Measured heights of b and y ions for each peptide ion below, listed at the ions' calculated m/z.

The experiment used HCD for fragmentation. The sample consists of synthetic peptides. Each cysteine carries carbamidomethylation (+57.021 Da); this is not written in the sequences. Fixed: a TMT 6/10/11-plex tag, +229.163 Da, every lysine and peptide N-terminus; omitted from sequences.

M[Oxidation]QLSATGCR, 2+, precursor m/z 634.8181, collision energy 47
(175.119,100) (y1)
(335.150,7) (y2)
(392.171,40) (y3)
(493.219,15) (y4)
(505.264,19) (b2)
(564.256,25) (y5)
(651.288,40) (y6)
(764.372,19) (y7)
(892.431,28) (y8)

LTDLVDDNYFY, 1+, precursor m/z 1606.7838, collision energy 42
(343.254,20) (b1)
(444.302,9) (b2)
(559.329,100) (b3)
(672.413,14) (b4)
(771.481,3) (b5)
(886.508,5) (b6)
(1001.535,7) (b7)
(1115.578,1) (b8)

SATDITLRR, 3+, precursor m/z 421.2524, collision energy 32
(175.119,22) (y1)
(222.656,2) (y3++)
(273.180,5) (y4++)
(317.202,5) (b1)
(329.722,75) (y5++)
(331.220,2) (y2)
(387.235,3) (y6++)
(388.239,10) (b2)
(437.759,2) (y7++)
(444.304,4) (y3)
(473.277,3) (y8++)
(489.287,8) (b3)
(544.319,8) (b8++)
(545.352,8) (y4)
(604.314,100) (b4)
(658.436,2) (y5)
(717.398,6) (b5)
(773.463,1) (y6)
(818.446,3) (b6)
(931.530,2) (b7)

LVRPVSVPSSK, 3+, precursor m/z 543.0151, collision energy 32
(299.716,21) (b3++)
(324.200,57) (y4++)
(343.254,6) (b1)
(373.734,3) (y5++)
(376.276,7) (y1)
(397.776,4) (b5++)
(441.292,22) (b6++)
(442.323,3) (b2)
(463.308,15) (y2)
(490.826,35) (b7++)
(515.311,1) (y8++)
(539.353,6) (b8++)
(550.340,24) (y3)
(582.869,6) (b9++)
(593.361,3) (y9++)
(598.424,4) (b3)
(626.385,4) (b10++)
(642.896,10) (y10++)
(647.393,100) (y4)
(746.461,7) (y5)
(833.493,6) (y6)
(881.577,4) (b6)
(980.645,15) (b7)
(1029.614,9) (y8)

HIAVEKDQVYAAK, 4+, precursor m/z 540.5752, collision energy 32
(224.160,2) (y2++)
(240.660,9) (b2++)
(259.679,2) (y3++)
(276.179,26) (b3++)
(325.713,12) (b4++)
(341.210,5) (y4++)
(367.229,20) (b1)
(376.276,34) (y1)
(379.578,14) (b6+++)
(390.234,7) (b5++)
(417.920,26) (b7+++)
(447.313,74) (y2)
(460.606,49) (b8+++)
(460.947,39) (y8+++)
(480.313,11) (b2)
(493.629,21) (b9+++)
(518.350,84) (y3)
(547.984,1) (b10+++)
(551.350,22) (b3)
(568.863,11) (b6++)
(626.377,43) (b7++)
(650.419,5) (b4)
(681.413,75) (y4)
(690.406,100) (b8++)
(690.916,62) (y8++)
(739.940,65) (b9++)
(755.438,6) (y9++)
(779.461,2) (b5)
(780.482,7) (y5)
(804.972,4) (y10++)
(821.472,10) (b10++)
(840.490,1) (y11++)
(856.990,2) (b11++)
(1023.567,1) (y7)